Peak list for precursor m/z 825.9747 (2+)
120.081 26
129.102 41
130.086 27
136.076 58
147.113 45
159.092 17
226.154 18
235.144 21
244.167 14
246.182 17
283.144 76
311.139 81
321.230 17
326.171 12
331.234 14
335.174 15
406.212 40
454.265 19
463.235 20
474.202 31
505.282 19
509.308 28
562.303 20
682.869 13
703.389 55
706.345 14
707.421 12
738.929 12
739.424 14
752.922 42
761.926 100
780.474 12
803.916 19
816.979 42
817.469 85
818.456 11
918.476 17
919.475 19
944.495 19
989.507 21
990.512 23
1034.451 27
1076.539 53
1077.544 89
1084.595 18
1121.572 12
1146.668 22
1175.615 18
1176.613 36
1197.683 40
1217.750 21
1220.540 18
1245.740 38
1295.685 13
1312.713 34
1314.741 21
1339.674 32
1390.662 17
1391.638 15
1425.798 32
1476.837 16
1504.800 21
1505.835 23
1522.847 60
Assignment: KPLDLFRLYVC[+57.0215]VK
Confidence: 99%
Elemental formula: C78H127N19O18S
Intensity explained: 49%
Identified fragments:
120.081 26 [imm(F)]
129.102 41 [y1-H2O]
130.086 27 [y1-NH3]
136.076 58 [imm(Y)]
147.113 45 [y1]
159.092 17 [n/a]
226.154 18 [b2]
235.144 21 [n/a]
244.167 14 [n/a]
246.182 17 [y2]
283.144 76 [n/a]
311.139 81 [n/a]
321.230 17 [b3-H2O]
326.171 12 [int(PLD)]
331.234 14 [n/a]
335.174 15 [n/a]
406.212 40 [y3]
454.265 19 [b4]
463.235 20 [n/a]
474.202 31 [n/a]
505.282 19 [y4]
509.308 28 [n/a]
562.303 20 [n/a]
682.869 13 [n/a]
703.389 55 [b11(2+)]
706.345 14 [n/a]
707.421 12 [n/a]
738.929 12 [n/a]
739.424 14 [n/a]
752.922 42 [b12(2+)]
761.926 100 [y12(2+)]
780.474 12 [n/a]
803.916 19 [n/a]
816.979 42 [n/a]
817.469 85 [precursor-NH3(2+)]
818.456 11 [n/a]
918.476 17 [n/a]
919.475 19 [n/a]
944.495 19 [n/a]
989.507 21 [n/a]
990.512 23 [n/a]
1034.451 27 [n/a]
1076.539 53 [n/a]
1077.544 89 [n/a]
1084.595 18 [y8]
1121.572 12 [n/a]
1146.668 22 [b9]
1175.615 18 [n/a]
1176.613 36 [n/a]
1197.683 40 [y9]
1217.750 21 [a10]
1220.540 18 [n/a]
1245.740 38 [b10]
1295.685 13 [y10-NH3]
1312.713 34 [y10]
1314.741 21 [n/a]
1339.674 32 [n/a]
1390.662 17 [n/a]
1391.638 15 [n/a]
1425.798 32 [y11]
1476.837 16 [n/a]
1504.800 21 [n/a]
1505.835 23 [y12-NH3]
1522.847 60 [y12]

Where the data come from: Sample from Homo sapiens. Recorded for this sample: strain: U2OS; treatment: hydroxyurea; time: 24 h; extract: His10-SUMO-2 conjugate purification (denaturing). The protein sample was treated with trypsin for digestion. Note that fragmentation was by HCD.